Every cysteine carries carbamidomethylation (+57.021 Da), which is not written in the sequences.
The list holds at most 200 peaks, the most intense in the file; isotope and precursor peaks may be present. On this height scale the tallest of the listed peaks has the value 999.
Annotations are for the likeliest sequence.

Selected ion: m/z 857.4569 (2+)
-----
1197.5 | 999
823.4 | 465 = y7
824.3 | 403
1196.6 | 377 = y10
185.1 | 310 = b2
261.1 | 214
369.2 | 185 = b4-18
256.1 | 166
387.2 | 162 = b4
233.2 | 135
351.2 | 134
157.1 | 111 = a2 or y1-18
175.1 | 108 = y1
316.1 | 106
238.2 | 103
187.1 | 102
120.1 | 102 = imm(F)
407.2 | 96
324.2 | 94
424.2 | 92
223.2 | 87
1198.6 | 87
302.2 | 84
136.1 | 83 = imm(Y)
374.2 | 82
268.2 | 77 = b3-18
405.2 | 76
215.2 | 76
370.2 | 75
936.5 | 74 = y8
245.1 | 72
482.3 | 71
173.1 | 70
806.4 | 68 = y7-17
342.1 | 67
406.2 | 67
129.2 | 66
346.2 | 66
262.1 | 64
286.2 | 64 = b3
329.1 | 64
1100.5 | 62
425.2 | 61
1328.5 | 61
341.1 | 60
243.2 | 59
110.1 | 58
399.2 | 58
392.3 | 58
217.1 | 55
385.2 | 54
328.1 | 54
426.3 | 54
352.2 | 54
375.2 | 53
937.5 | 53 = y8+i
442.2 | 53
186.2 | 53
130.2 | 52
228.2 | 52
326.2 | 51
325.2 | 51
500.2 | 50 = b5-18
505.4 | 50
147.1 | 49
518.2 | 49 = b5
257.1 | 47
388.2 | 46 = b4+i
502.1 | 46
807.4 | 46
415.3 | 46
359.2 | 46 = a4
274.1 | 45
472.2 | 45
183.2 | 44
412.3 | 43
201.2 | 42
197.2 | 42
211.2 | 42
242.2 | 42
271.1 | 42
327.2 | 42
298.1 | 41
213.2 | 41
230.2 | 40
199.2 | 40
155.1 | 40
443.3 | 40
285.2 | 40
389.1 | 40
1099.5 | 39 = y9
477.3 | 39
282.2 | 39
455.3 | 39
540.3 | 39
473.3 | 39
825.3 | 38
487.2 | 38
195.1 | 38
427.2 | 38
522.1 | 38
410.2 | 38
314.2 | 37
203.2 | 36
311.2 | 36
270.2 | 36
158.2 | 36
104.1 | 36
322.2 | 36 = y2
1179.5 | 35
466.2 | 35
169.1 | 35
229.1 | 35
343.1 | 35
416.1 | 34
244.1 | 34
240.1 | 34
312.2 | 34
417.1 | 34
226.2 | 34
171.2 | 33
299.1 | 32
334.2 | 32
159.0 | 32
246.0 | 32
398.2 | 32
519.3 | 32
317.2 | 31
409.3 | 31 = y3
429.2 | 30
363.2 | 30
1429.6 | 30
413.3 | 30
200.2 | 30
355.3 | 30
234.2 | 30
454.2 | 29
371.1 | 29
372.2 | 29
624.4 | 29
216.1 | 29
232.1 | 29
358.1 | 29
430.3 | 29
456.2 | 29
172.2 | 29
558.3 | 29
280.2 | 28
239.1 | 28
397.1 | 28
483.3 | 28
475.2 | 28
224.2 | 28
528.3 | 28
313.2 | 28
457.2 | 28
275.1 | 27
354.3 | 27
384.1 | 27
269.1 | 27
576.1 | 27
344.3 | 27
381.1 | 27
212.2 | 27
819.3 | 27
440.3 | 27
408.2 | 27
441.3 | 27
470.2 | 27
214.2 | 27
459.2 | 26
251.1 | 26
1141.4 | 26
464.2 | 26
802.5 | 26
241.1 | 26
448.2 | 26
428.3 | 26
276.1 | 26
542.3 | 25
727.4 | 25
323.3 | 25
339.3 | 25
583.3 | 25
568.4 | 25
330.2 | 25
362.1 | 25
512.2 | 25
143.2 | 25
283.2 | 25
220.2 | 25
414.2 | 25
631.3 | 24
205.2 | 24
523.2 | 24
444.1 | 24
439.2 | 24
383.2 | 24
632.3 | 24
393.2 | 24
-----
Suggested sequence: IATTMPYIPGFLSFR - 98%
PTMs: none
Precursor mass error: +1.9 ppm
Matched intensity: 22%
Backbone bonds with an ion: 10 of 14
Neutral mass: 1712.899 Da
Residues whose order the peaks leave open: I1-A2, P9-L12

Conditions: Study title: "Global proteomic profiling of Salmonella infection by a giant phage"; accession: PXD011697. The sample material stems from Salmonella phage SPN3US. Sample conditions: material: cells; medium: M9CA medium with glucose. Proteins were cut into peptides with trypsin. The data come from Orbitrap Fusion Lumos. Expect fragment mass errors of up to 0.5 m/z.